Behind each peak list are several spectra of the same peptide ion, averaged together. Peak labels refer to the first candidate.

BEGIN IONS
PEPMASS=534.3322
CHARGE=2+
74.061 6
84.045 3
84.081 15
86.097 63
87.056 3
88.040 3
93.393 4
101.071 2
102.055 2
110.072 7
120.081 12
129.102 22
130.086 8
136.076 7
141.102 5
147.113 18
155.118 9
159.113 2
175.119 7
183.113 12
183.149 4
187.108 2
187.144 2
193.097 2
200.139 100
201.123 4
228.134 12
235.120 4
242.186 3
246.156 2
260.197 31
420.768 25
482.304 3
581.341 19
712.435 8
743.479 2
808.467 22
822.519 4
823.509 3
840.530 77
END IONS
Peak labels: 147.113 is y1 +K | 260.197 is y2 +L | 743.479 is y6 | 840.530 is y7 +P | 420.768 is y7 2+ | 228.134 is b2 +NI | 808.467 is b7 | 129.102 is y1-H2O | 130.086 is y1-NH3 | 242.186 is y2-H2O | 822.519 is y7-H2O | 823.509 is y7-NH3 | 87.056 is a1 | 200.139 is a2 | 581.341 is int(PLRVD) | 84.081 is immonium K-NH3 | 86.097 is immonium L/I | 88.040 is immonium D
Proposed peptide: NIPLRVDLK
Match confidence: confident, 99%
Mods: none; Bonds covered: 4 of 8; Source protein: Uncharacterized lipoprotein YbjP (ybjP, P75818); Position in protein: 118-126; Organism: Escherichia coli; Order not shown by the fragments: N1-I2, L4-D7

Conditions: Sampled organism(s): Escherichia coli. Fragment ions were generated by HCD.